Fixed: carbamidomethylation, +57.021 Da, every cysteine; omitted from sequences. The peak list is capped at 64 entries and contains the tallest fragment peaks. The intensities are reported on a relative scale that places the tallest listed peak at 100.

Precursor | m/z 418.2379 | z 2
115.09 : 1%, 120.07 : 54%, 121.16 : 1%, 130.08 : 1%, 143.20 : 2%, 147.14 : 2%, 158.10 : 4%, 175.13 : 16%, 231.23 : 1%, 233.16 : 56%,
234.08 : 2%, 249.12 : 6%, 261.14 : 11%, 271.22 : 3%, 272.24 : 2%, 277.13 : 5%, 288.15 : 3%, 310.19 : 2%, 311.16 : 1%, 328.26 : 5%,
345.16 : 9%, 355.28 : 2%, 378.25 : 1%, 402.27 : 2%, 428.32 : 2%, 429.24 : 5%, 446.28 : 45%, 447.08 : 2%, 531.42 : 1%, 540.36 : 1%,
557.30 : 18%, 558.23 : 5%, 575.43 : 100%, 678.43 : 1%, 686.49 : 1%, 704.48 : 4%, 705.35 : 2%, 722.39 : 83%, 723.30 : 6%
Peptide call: IFETGLR, confident, 99%
Molecular formula: C38H62N10O11
Mass error: +1.5 ppm
Bond coverage: 5 of 6
Ion assignments:
120.07 → F immonium
158.10 → y(1)-NH3
175.13 → y(1)
233.16 → a(2)
261.14 → b(2)
271.22 → y(2)-NH3
328.26 → y(3)-NH3
345.16 → y(3)
429.24 → y(4)-NH3
446.28 → y(4)
557.30 → y(5)-H2O
575.43 → y(5)
704.48 → y(6)-H2O
722.39 → y(6)
723.30 → y(6) M+1

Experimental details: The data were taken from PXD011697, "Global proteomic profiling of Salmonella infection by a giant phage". Taxon: Salmonella phage SPN3US. Recorded for this sample: material: cells; medium: M9CA medium with glucose. The peptides come from proteins digested with trypsin. MS used: Orbitrap Fusion Lumos. Low-resolution MS/MS; allow 0.5 m/z on fragment masses.